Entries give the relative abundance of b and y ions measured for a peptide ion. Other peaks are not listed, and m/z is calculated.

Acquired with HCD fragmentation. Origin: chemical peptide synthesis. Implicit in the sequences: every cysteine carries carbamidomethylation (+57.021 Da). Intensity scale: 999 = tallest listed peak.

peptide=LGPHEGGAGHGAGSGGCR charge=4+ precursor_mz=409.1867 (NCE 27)
171.11	170	b2
175.12	50	y1
196.59	50	y3++
225.10	30	y4++
267.64	10	b5++
305.15	40	b10+++
335.15	80	y2
366.84	20	b13+++
392.17	150	y3
405.22	20	b4
429.69	250	y9++
449.19	240	y4
456.19	839	y15+++
458.20	60	y10++
485.73	50	b11++
488.54	400	y16+++
493.71	60	y11++
507.55	999	y17+++
521.25	40	b12++
522.23	80	y12++
536.22	120	y5
549.76	80	b13++
550.74	420	y13++
593.25	500	y6
615.26	490	y14++
664.28	280	y7
683.79	330	y15++
721.30	659	y8
776.37	40	b9
858.36	20	y9
915.38	20	y10
1100.46	30	y13

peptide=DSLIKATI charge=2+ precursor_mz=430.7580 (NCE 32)
132.10	959	y1
203.07	470	b2
233.15	210	y2
273.19	40	y5++
304.19	70	y3
316.15	240	b3
329.73	40	y6++
429.23	100	b4
432.28	999	y4
545.37	919	y5
628.37	120	b6
658.45	150	y6
729.41	100	b7

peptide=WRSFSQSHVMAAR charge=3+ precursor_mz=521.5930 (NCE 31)
175.12	218	y1
246.16	26	y2
317.19	128	y3
332.66	26	b5++
342.68	243	y6++
343.19	115	b2
386.20	90	y7++
396.69	13	b6++
430.22	13	b3
440.21	38	b7++
448.23	999	y4
450.23	38	y8++
493.75	51	y9++
508.74	551	b8++
547.30	909	y5
558.27	218	b9++
577.29	38	b4
610.80	90	y11++
623.79	77	b10++
659.31	77	b11++
664.32	115	b5
684.36	205	y6
694.83	38	b12++
771.39	115	y7
792.38	179	b6
879.41	346	b7
1016.47	38	b8

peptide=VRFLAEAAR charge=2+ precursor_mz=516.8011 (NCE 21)
175.12	90	y1
256.18	60	b2
317.19	150	y3
403.25	40	b3
467.27	10	y8++
516.33	999	b4
630.36	20	y6
716.41	120	b6
777.43	110	y7
858.48	70	b8

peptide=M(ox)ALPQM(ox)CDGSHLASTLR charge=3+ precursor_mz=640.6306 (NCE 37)
175.12	330	y1
219.08	999	b2
288.20	40	y2
332.16	789	b3
389.25	120	y3
399.24	130	y7++
471.26	50	y9++
476.28	350	y4
547.32	819	y5
608.79	160	y11++
660.40	529	y6
682.31	150	y12++
746.34	100	y13++
794.86	210	y14++
797.46	270	y7
884.49	170	y8
941.52	549	y9
1056.54	280	y10
1216.57	410	y11
1363.61	80	y12

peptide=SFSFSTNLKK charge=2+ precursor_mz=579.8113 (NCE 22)
147.11	160	y1
235.11	709	b2
275.21	80	y2
322.14	250	b3
388.29	30	y3
419.25	40	y7++
462.76	949	y8++
502.33	40	y4
536.30	180	y9++
556.24	20	b5
603.38	120	y5
690.41	370	y6
837.48	290	y7
884.41	50	b8
924.51	999	y8
1012.51	40	b9

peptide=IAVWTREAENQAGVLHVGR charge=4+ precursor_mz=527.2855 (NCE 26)
175.12	20	y1
185.13	290	b2
232.14	20	y2
234.64	30	y4++
284.20	40	b3
331.21	30	y3
369.22	40	y7++
404.74	50	y8++
468.27	60	y4
468.77	20	y9++
525.79	40	y10++
546.29	130	y15+++
581.35	70	y5
590.32	40	y11++
608.32	629	y16+++
641.34	999	y17+++
649.83	20	b11++
665.02	629	y18+++
690.35	20	y13++
713.86	20	b13++
737.44	130	y7
808.48	50	y8
911.97	30	y16++
936.54	20	y9

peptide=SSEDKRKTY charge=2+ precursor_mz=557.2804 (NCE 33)
175.07	320	b2
182.08	213	y1
283.13	466	y2
405.73	413	y6++
416.22	706	b7++
466.74	932	b8++
470.25	533	y7++
513.76	999	y8++
567.32	400	y4
695.42	759	y5
810.45	759	y6
831.43	253	b7
939.49	506	y7

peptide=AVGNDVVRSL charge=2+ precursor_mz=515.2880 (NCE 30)
132.10	40	y1
171.11	290	b2
219.13	40	y2
228.13	50	b3
342.18	10	b4
375.24	160	y3
457.20	20	b5
474.30	290	y4
479.77	40	y9++
573.37	160	y5
688.40	170	y6
802.44	90	y7
811.44	20	b8
859.46	999	y8
958.53	10	y9